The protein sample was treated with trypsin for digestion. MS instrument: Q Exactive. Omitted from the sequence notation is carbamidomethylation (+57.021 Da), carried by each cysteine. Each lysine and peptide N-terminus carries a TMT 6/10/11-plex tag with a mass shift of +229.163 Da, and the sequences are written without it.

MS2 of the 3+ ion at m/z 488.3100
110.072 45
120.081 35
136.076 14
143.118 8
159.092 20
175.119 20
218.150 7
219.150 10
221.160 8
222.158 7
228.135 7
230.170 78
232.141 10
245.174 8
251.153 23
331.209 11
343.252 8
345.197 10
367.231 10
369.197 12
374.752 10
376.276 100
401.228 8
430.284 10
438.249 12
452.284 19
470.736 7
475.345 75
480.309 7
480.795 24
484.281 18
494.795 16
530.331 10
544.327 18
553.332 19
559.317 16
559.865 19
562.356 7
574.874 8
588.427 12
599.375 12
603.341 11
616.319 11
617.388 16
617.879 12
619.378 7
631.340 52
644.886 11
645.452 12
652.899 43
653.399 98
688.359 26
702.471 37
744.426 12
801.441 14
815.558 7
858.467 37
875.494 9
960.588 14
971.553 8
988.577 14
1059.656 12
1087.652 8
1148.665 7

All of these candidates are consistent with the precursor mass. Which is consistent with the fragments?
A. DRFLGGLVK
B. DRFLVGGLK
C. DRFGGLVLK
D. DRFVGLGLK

A
Count the b and y ions that match: 15 for A, 8 for B, 10 for C and 7 for D.

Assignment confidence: 0.99
Fragment annotation:
120.081: imm F
228.135: int(LGG)
230.170: tag ion
251.153: b2++
345.197: b1
376.276: y1
401.228: b5-NH3++
438.249: b6++
475.345: y2
494.795: b7++
544.327: b8++
559.865: y8++
588.427: y3
631.340: b3-NH3
645.452: y4
702.471: y5
744.426: b4-NH3
801.441: b5-NH3
815.558: y6
858.467: b6-NH3
875.494: b6
960.588: a7
971.553: b7-NH3
988.577: b7
1059.656: a8
1087.652: b8